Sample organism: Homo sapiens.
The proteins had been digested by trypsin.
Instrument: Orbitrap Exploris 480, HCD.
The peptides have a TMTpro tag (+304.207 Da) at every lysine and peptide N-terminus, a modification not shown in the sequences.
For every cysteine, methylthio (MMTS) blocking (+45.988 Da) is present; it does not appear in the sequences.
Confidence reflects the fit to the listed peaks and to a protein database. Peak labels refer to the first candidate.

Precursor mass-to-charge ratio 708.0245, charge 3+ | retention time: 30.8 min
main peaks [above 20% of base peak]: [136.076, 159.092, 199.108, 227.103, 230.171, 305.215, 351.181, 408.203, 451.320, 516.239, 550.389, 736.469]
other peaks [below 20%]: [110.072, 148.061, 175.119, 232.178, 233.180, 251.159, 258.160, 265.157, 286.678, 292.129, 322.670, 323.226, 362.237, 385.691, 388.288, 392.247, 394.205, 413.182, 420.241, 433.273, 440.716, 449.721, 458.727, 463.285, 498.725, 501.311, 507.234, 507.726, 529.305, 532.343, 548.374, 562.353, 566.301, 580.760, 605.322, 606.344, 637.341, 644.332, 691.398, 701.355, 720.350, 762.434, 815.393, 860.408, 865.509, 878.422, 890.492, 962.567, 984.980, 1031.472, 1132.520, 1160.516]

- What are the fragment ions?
  y1 +K 451.320, y2 +V 550.389, y3 +W 736.469, y4 +E 865.509, y5 +P 962.567, b1 +S 392.247, b2 +H 529.305, b2^2+ 265.157, b3 +D 644.332, b3^2+ 322.670, b4 +G 701.355, b4^2+ 351.181, b5 +N 815.393, b5^2+ 408.203, b6^2+ +T 458.727, b7 +D 1031.472, b7^2+ 516.239, b8 +E 1160.516, b8^2+ 580.760, b6-H2O^2+ 449.721, b7-H2O^2+ 507.234, b7-NH3^2+ 507.726, a2 501.311, a8 1132.520, int EP-CO 199.108, int EP 227.103, int PEW 413.182, imm H 110.072, imm W 159.092, cleaved tag 305.215

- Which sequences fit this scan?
  SHDGNTDEPEWVK
Assignment confidence: firm, 99%

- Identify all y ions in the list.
  y1, y2, y3, y4 and y5.

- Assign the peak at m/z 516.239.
  m/z 516.239 = b7^2+; the first 7 residues (SHDGNTD), charge 2+.